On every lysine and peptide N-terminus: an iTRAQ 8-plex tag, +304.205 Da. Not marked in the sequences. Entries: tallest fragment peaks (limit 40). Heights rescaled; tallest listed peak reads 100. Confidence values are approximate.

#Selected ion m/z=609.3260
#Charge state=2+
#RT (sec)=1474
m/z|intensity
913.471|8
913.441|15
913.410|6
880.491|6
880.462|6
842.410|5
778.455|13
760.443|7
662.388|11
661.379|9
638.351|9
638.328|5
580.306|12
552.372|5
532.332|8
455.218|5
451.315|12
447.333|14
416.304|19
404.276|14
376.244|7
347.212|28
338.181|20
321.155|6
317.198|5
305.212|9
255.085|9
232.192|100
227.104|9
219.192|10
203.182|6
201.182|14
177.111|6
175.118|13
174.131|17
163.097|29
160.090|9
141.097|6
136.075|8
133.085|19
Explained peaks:
- y1 +R, 175.118
- y2 +Y, 338.181
- y4 +LE, 580.306
- y6 +FD, 842.410
- b1 +A, 376.244
- b3 +FD, 638.351
- b5 +LE, 880.462
- y2-17, 321.155
- Imm-Y, 136.075
- intact tag, 305.212
Putative peptide: AFDLEYR
Estimated confidence: 98%
Precursor mass error: -1.7 ppm
Share of listed intensity explained: 18%
From protein: Aspartate--tRNA(Asp) ligase (aspC, A0A097QUB1)
Position in protein: 352-358
Species: Thermococcus eurythermalis
Stretches of unproven order: F2-D3, L4-E5

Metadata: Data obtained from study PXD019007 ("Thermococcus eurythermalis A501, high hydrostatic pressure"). This sample is of Thermococcus eurythermalis origin. Quantitative proteomics of the hyperthermophilic, piezophilic archaeon Thermococcus eurythermalis A501 under extreme stresses, here high hydrostatic pressure. Cells grown at 40 MPa (at 85°C and 95°C) were compared with the optimal condition (85°C, pH 7, 2.3% NaCl, 10 MPa), using quadruplicate cultures and 8-plex iTRAQ labelling. Proteolytic enzyme: trypsin. The peptides were measured on TripleTOF 5600.